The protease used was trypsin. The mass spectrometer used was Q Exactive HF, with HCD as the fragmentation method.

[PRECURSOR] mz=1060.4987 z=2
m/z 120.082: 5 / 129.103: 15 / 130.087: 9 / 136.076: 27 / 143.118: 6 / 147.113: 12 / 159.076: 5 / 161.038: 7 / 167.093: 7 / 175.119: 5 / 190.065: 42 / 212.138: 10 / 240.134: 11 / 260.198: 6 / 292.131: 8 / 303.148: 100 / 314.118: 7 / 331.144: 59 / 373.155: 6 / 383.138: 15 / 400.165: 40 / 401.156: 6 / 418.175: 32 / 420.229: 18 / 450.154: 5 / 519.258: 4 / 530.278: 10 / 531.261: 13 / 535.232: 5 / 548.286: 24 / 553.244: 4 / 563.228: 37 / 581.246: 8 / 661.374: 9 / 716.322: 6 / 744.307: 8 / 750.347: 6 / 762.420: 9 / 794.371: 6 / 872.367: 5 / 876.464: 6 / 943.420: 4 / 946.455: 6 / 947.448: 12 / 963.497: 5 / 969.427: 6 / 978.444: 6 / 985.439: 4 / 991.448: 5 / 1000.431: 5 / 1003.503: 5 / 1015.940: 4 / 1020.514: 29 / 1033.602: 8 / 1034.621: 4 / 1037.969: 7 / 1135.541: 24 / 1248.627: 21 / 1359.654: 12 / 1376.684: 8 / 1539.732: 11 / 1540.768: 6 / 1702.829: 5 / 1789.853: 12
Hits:
* (cam)-C(cam)LSYYQLDGSNTIQC(cam)IK [more likely than not]
Neutral mass: 2118.983 Da
Ion assignments:
m/z 120.082: 5 [none] / 129.103: 15 [y1-H2O] / 130.087: 9 [y1-NH3] / 136.076: 27 [imm Y] / 143.118: 6 [none] / 147.113: 12 [y1] / 159.076: 5 [none] / 161.038: 7 [none] / 167.093: 7 [none] / 175.119: 5 [none] / 190.065: 42 [a1] / 212.138: 10 [none] / 240.134: 11 [none] / 260.198: 6 [y2] / 292.131: 8 [int(YQ)] / 303.148: 100 [a2] / 314.118: 7 [none] / 331.144: 59 [b2] / 373.155: 6 [none] / 383.138: 15 [none] / 400.165: 40 [b3-H2O] / 401.156: 6 [none] / 418.175: 32 [b3] / 420.229: 18 [y3] / 450.154: 5 [none] / 519.258: 4 [none] / 530.278: 10 [y4-H2O] / 531.261: 13 [y4-NH3] / 535.232: 5 [none] / 548.286: 24 [y4] / 553.244: 4 [a4] / 563.228: 37 [b4-H2O] / 581.246: 8 [b4] / 661.374: 9 [y5] / 716.322: 6 [none] / 744.307: 8 [b5] / 750.347: 6 [none] / 762.420: 9 [y6] / 794.371: 6 [none] / 872.367: 5 [b6] / 876.464: 6 [y7] / 943.420: 4 [none] / 946.455: 6 [y8-NH3] / 947.448: 12 [none] / 963.497: 5 [y8] / 969.427: 6 [none] / 978.444: 6 [none] / 985.439: 4 [b7] / 991.448: 5 [none] / 1000.431: 5 [none] / 1003.503: 5 [y9-NH3] / 1015.940: 4 [none] / 1020.514: 29 [y9] / 1033.602: 8 [none] / 1034.621: 4 [none] / 1037.969: 7 [none] / 1135.541: 24 [y10] / 1248.627: 21 [y11] / 1359.654: 12 [y12-NH3] / 1376.684: 8 [y12] / 1539.732: 11 [y13] / 1540.768: 6 [none] / 1702.829: 5 [y14] / 1789.853: 12 [y15]